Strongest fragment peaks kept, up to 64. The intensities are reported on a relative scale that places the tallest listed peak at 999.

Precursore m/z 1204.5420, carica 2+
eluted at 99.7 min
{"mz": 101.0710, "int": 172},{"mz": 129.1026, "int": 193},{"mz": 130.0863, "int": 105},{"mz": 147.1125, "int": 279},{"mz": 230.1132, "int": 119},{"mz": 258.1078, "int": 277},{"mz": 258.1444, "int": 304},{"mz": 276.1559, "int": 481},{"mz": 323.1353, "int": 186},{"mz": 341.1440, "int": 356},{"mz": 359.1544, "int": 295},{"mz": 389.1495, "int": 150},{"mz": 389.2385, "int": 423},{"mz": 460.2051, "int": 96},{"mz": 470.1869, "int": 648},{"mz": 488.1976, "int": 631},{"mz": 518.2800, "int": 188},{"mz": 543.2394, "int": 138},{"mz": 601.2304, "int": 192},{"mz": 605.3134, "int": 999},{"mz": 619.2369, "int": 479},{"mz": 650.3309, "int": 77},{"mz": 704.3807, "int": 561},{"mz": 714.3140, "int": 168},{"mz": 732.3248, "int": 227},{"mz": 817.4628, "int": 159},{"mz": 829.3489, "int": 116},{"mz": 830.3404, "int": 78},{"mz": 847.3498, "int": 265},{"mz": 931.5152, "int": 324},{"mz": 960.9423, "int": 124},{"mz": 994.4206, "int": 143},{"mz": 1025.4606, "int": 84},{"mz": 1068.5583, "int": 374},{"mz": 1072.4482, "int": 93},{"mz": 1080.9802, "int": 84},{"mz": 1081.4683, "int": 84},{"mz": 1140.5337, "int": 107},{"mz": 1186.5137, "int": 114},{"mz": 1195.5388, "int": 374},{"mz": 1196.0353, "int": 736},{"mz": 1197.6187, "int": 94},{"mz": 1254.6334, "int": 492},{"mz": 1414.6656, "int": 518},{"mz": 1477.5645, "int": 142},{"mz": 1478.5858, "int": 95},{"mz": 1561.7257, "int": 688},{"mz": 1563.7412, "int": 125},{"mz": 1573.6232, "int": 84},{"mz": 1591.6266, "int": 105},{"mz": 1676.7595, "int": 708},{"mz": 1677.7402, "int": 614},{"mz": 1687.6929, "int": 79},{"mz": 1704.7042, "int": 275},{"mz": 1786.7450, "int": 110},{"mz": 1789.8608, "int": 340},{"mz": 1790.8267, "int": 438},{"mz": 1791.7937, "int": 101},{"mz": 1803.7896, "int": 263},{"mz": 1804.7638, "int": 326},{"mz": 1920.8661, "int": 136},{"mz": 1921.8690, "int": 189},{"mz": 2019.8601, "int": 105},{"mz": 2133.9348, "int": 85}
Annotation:
147.1125	y1
276.1559	y2
389.2385	y3
518.2800	y4
605.3134	y5
704.3807	y6
817.4628	y7
931.5152	y8
1068.5583	y9
1197.6187	y10
1254.6334	y11
1414.6656	y12
1561.7257	y13
1676.7595	y14
1789.8608	y15
1920.8661	y16
960.9423	y16^2+
1025.4606	y17^2+
359.1544	b3
488.1976	b4
619.2369	b5
732.3248	b6
847.3498	b7
994.4206	b8
1477.5645	b12
1591.6266	b13
1704.7042	b14
1803.7896	b15
2019.8601	b17
129.1026	y1-18
130.0863	y1-17
258.1444	y2-18
1080.9802	y18-17^2+
341.1440	b3-18
470.1869	b4-18
601.2304	b5-18
714.3140	b6-18
829.3489	b7-18
1573.6232	b13-18
1687.6929	b14-17
1786.7450	b15-17
460.2051	a4
1195.5388	p-18^2+
1196.0353	p-17^2+
230.1132	int. TQ
258.1078	int. QE
389.1495	int. QEM
101.0710	Imm-Q
1921.8690	y16 13C
Proposed peptide: ETQEMLDFC(+57.02)GEHNIVSEIEK
Conf.: 99%
Modified residues: carbamidomethylation on C9
Elemental formula: C101H158N26O38S2
Explained intensity: 84%
Precursor neutral mass: 2407.069 Da

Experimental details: Proteolysis was carried out with trypsin. Spectra were acquired by HCD fragmentation; the instrument was Orbitrap Exploris 480.